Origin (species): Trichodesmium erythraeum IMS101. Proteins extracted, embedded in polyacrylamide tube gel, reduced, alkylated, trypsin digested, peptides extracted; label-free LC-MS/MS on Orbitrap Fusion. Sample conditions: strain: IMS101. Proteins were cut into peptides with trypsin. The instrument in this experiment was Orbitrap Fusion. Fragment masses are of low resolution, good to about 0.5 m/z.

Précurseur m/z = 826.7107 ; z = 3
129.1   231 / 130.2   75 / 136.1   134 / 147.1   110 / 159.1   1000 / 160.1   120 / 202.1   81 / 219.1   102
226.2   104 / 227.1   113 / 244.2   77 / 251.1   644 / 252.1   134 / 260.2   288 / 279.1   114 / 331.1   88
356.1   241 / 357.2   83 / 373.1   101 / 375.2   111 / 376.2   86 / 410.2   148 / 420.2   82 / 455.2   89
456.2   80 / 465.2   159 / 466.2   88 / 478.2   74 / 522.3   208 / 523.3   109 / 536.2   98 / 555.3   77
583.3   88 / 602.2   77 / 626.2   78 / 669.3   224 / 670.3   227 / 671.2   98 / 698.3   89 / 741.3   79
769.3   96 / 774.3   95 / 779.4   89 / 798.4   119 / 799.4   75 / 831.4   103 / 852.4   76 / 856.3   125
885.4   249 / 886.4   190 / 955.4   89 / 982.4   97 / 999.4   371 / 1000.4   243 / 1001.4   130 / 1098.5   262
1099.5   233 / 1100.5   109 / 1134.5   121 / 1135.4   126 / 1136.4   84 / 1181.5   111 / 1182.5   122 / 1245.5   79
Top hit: DYWADKPEEVM(ox)VNSEFFDLK
ID confidence: firm, 99%
Modifications: oxidation on M11 | Precursor mass error: +0.2 ppm | Backbone bonds with an ion: 16 of 19 | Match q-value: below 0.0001 | Protein: VWFA domain-containing protein (Tery_3508, Q10YS6) | Location: 69-88 | Order not fixed by the main ion series: D5-K6, P7-E9
Peak annotations: {"y1": 147.1, "y2": 260.2, "y3": 375.2, "y4": 522.3, "y5": 669.3, "y6": 798.4, "y7": 885.4, "y8": 999.4, "y9": 1098.5, "y10": 1245.5, "y19++": 1182.5, "b2": 279.1, "b3": 465.2, "b4": 536.2, "b6": 779.4, "b9": 1134.5, "y8-NH3": 982.4, "a2": 251.1, "imm(Y)": 136.1, "imm(W)": 159.1, "y6 iso1": 799.4, "y8 iso1": 1000.4}